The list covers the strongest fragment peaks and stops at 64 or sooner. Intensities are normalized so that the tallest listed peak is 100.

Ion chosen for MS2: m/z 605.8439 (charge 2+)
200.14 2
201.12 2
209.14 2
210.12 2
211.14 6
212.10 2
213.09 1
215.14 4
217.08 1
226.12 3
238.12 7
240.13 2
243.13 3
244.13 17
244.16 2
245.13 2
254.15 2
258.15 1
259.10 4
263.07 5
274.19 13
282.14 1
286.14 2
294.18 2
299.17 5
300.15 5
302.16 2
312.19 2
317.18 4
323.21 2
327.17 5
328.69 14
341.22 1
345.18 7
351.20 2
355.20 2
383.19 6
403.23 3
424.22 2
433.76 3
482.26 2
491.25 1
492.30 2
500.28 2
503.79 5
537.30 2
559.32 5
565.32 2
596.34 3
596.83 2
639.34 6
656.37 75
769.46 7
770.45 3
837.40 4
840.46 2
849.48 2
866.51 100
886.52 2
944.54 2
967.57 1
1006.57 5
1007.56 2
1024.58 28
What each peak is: 274.19: y2; 403.23: y3; 559.32: y5; 656.37: y6; 328.69: y6^2; 769.46: y7; 866.51: y8; 433.76: y8^2; 967.57: y9; 1024.58: y10; 244.13: b3; 345.18: b4; 639.34: y6-NH3; 849.48: y8-NH3; 1006.57: y10-H2O; 1007.56: y10-NH3; 503.79: y10-H2O^2; 226.12: b3-H2O; 327.17: b4-H2O; 424.22: b5-H2O; 537.30: b6-H2O; 317.18: a4; 254.15: internal PGV; 286.14: internal GVE; 294.18: internal TPL-H2O; 312.19: internal TPL; 355.20: internal VGTP; 482.26: internal PGVEV
Best candidate: SVGTPLPGVEVR (prob. 99%)
PTMs: none
Elemental formula: C53H91N15O17
Precursor mass error: +1.2 ppm
Protein: Acyl-CoA synthetase family member 3 (Acsf3, D3ZUX7)
Protein positions: 459-470
Termini: one end was not made by the enzyme
Order taken from the database: S1-V2, G8-V9, V11-R12

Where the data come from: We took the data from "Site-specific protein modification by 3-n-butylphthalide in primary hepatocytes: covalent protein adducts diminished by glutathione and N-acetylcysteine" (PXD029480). Species: Rattus norvegicus. Enzyme used for proteolysis: trypsin. The peptides were measured on Q Exactive HF-X.